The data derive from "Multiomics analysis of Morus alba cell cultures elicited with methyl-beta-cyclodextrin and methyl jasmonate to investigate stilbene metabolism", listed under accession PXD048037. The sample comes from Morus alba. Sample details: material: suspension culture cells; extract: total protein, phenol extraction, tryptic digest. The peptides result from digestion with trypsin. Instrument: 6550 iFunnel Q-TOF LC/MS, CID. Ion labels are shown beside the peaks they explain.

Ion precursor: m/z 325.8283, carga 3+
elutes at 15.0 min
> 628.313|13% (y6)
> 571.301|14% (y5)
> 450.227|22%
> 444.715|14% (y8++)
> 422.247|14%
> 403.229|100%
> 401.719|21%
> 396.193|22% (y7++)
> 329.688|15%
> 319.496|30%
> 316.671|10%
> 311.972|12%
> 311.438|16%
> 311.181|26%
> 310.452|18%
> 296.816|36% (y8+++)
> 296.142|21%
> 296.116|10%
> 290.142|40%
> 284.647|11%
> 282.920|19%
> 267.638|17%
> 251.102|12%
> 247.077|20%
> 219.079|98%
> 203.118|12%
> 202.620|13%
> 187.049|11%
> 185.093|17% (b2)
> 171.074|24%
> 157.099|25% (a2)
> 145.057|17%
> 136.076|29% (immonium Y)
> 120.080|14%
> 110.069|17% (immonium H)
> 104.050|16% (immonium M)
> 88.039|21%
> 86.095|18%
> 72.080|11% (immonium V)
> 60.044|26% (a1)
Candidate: SPYGVMHGK 95%
PTMs: none; Chemical formula: C43H66N12O12S; Precursor error: -1.3 ppm; Intensity explained: 27%; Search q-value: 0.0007; Protein: anthranilate synthase (L484_019289, W9RRJ0); Protein positions: 166-174; Stretches of unproven order: V5-K9